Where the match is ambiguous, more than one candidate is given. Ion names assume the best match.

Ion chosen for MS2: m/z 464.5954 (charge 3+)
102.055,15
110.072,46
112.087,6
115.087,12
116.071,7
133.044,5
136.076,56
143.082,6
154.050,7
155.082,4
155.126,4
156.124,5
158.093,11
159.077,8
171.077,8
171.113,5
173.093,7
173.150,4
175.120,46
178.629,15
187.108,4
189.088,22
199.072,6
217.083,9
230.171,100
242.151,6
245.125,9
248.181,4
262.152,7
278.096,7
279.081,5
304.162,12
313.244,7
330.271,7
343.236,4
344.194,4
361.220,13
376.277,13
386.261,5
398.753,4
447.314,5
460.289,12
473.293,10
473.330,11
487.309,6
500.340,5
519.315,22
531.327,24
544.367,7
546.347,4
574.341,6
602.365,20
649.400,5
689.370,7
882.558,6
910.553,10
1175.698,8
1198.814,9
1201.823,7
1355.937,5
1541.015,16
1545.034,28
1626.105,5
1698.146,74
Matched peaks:
ion	m/z
y1 +R	175.120
y2 +S	262.152
y3 +V	361.220
y4 +V	460.289
y5 +A	531.327
y6 +A	602.365
y9 +K(+229.16)DT	1175.698
b2 +SE	217.083
b3 +K(+229.16)	574.341
b4 +D	689.370
y1-NH3	158.093
y2-NH3	245.125
y3-NH3	344.194
b2-H2O	199.072
a2	189.088
a3	546.347
internal AAV	242.151
E immonium	102.055
R-NH3 immonium	112.087
cleaved tag	230.171
Interpretation: SEK(+229.16)DTAAVVSR (prob. 99%)
Precursor error: +1.8 ppm | From protein: Rab11 family-interacting protein 1 (RAB11FIP1, Q6WKZ4) | Position in protein: 487-497

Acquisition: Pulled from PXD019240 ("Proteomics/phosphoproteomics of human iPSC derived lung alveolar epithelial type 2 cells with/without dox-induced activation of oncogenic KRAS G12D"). The origin of the sample is Homo sapiens. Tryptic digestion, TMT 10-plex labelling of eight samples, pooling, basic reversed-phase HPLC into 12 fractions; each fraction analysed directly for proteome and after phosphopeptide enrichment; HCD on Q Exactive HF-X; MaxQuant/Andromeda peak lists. The sample: strain: iPSC line with NKX2-1 GFP and SFTPC tdTomato reporters; material: iPSC-derived alveolar epithelial type 2 cells; genotype: doxycycline-inducible KRAS G12D in AAVS1; extract: whole proteome; tmt mix: doxycycline vs vehicle. The digesting enzyme was trypsin. Spectra from Q Exactive HF-X. Where isotope peaks gave a fragment's charge, it was converted to its singly charged m/z.